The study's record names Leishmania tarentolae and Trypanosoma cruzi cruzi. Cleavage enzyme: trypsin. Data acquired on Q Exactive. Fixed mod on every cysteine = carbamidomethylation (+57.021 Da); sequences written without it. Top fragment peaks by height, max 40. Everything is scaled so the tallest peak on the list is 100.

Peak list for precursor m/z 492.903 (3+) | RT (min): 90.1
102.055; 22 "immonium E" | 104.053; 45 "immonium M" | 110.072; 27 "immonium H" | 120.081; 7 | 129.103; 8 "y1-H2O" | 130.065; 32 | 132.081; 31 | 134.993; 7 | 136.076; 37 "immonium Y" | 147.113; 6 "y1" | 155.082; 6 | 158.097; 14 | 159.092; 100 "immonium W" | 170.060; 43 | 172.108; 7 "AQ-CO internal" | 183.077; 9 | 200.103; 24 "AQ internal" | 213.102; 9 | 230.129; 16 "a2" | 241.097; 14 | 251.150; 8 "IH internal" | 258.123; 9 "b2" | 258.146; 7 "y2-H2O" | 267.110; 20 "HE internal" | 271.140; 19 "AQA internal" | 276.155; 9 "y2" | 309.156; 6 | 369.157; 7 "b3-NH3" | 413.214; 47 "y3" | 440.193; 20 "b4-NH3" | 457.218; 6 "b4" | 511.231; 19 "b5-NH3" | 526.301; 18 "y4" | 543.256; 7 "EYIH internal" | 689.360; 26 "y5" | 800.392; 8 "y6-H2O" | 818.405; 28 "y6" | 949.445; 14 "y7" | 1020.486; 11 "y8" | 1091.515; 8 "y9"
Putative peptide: WAQAAMEYIHEK
How sure: possible
Next best: WAQAAMEYLHEK (possible)
Mass alone cannot separate the I and L versions.